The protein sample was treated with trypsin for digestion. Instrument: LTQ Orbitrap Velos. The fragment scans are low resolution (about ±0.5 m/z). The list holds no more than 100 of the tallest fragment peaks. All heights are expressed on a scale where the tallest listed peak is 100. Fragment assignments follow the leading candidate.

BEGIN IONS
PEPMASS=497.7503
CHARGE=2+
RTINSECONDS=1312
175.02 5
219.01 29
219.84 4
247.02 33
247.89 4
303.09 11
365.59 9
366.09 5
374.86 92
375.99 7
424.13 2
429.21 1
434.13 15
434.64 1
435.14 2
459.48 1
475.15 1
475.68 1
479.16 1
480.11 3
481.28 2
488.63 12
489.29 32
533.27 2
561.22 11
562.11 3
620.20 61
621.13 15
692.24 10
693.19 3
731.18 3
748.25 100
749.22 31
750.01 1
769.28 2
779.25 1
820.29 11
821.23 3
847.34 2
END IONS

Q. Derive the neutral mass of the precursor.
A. The m/z less the proton mass (1.00728), all multiplied by 2, is 993.486 Da.

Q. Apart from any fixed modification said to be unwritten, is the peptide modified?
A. Modifications to report: none.

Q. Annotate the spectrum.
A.
175.02	y1 +R
303.09	y2 +Q
434.13	y3 +M
620.20	y4 +W
748.25	y5 +Q
374.86	y5++
247.02	b2 +FV
561.22	b4 +QW
692.24	b5 +M
820.29	b6 +Q
731.18	y5-NH3
219.01	a2
533.27	a4
488.63	precursor-H2O++
562.11	b4 13C
621.13	y4 13C
693.19	b5 13C
749.22	y5 13C
821.23	b6 13C

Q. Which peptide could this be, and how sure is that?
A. FVQWMQR
Estimated confidence: 99%
Alternative assignments: none

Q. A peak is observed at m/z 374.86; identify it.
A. Ion y5++ is the peak at m/z 374.86: the last 5 residues (QWMQR), charge 2+.

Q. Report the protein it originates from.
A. Immunoglobulin heavy constant mu (IGHM, P01871), residues 362 to 368 (shared; other genes: 1).